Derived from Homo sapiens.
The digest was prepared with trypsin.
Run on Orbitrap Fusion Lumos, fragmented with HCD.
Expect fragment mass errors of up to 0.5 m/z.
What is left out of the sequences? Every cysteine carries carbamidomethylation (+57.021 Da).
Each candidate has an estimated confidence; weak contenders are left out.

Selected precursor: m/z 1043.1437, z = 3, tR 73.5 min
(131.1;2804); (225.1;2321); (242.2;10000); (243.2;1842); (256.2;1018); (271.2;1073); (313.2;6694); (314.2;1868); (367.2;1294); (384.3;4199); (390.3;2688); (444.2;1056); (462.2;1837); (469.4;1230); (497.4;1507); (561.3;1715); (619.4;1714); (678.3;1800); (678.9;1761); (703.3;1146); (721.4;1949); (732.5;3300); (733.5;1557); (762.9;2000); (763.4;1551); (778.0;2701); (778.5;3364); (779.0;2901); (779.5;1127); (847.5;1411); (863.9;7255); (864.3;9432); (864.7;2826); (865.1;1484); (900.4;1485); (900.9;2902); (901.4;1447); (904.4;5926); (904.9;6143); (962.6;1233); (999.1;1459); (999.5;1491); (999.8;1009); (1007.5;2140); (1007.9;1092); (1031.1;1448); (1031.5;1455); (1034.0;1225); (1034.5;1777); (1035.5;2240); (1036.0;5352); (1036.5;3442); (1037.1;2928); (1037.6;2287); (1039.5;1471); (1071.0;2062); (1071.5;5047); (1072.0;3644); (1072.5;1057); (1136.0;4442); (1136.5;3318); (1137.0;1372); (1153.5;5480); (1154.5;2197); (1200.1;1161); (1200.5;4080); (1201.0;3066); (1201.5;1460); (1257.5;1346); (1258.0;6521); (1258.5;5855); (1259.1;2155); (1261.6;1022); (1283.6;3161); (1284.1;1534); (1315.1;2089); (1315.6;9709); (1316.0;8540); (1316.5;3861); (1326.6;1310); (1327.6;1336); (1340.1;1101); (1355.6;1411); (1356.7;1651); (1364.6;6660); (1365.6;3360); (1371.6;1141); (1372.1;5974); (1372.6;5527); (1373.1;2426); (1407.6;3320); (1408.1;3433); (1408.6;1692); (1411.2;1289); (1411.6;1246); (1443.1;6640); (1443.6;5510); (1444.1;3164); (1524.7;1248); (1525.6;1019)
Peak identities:
mz,ion
225.1,b2-17
242.2,b2
313.2,b3
384.3,b4
390.3,y4
497.4,b5
619.4,y7
732.5,y8
733.5,y8 iso1
847.5,y9
900.9,y19^2
962.6,y30^3
1007.5,y21^2
1031.5,b21-18^2
1036.0,y22^2
1039.5,b10-17
1071.5,y23^2
1136.0,y24^2
1200.5,y25^2
1258.0,y26^2
1283.6,b26^2
1315.6,y27^2
1326.6,b13
1327.6,b13 iso1
1355.6,y15-17
1372.1,y28^2
1408.1,y29^2
1443.1,y30^2
Top candidate: LQAALDDEEAGGRPAMEPGNGSLDLGGDSAGR isolated at M+1
Confidence: weak
Lower-ranked matches: LQAALDDEEAGGRPAMEPGN[Deamidated]GSLDLGGDSAGR (very weak)
Taxon: Homo sapiens